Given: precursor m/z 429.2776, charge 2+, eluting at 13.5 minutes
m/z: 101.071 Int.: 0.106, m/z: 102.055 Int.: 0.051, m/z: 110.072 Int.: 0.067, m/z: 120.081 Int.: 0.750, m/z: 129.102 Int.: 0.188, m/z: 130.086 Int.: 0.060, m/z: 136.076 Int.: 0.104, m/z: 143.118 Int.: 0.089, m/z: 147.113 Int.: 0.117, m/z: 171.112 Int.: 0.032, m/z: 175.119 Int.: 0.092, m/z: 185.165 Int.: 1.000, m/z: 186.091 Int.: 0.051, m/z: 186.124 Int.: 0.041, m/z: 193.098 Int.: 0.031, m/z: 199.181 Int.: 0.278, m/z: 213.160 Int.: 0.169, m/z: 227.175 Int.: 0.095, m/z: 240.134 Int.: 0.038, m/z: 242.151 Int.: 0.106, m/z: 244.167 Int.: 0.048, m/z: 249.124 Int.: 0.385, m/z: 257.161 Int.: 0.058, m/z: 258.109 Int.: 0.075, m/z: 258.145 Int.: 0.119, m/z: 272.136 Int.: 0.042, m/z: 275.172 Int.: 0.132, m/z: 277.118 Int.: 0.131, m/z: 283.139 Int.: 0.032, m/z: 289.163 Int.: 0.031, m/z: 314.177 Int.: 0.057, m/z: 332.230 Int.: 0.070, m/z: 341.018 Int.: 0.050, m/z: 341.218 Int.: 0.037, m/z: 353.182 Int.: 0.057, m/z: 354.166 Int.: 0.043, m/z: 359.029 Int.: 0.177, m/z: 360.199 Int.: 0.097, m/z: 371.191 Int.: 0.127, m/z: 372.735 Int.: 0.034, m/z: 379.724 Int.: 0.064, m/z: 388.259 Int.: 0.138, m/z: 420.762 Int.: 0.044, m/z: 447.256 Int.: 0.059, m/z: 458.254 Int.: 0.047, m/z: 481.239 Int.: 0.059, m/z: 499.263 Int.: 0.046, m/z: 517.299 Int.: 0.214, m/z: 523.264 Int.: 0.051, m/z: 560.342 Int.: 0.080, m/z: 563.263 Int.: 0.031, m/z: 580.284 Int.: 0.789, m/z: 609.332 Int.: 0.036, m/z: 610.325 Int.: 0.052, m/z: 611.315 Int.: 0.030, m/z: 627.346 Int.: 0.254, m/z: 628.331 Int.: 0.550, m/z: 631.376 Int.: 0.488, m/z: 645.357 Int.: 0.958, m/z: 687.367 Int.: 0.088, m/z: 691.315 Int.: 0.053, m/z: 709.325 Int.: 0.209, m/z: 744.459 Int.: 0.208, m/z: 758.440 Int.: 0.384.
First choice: ILAIDGKK
Conf.: high, 99%
Modifications: none | Formula: C39H72N10O11 | Theoretical neutral mass: 856.5382 Da | Error: +2.8 ppm | Bond coverage: 6 of 7 | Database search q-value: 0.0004 | Source protein: Zinc metalloprotease (Celly_1636, F0RAB6) | Species: Cellulophaga lytica | Neutral mass: 856.541 Da | Order not shown by the fragments: G6-K7
Fragment ions: y1-H2O = 129.102; y1-NH3 = 130.086; y1 = 147.113; a2 = 199.181; b2 = 227.175; y3 = 332.230; y7²⁺ = 372.735; precursor-NH3²⁺ = 420.762; y4 = 447.256; y5 = 560.342; y6 = 631.376; y7 = 744.459
Likely co-fragmented peptide: FEGYANR (2+, m/z 428.70): y1 = 175.119; b2 = 277.118; y2 = 289.163; y3 = 360.199; y4 = 523.264; y5 = 580.284; y6 = 709.325

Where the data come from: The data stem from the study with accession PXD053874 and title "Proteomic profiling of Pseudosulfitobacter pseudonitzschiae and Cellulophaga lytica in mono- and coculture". The study covers Cellulophaga lytica and Pseudosulfitobacter pseudonitzschiae. Conditions of this sample: material: cells from agar colonies; medium: RMAR agar (1.2% agar). The proteins underwent trypsin digestion. MS/MS on Orbitrap Exploris 480, fragmentation by HCD.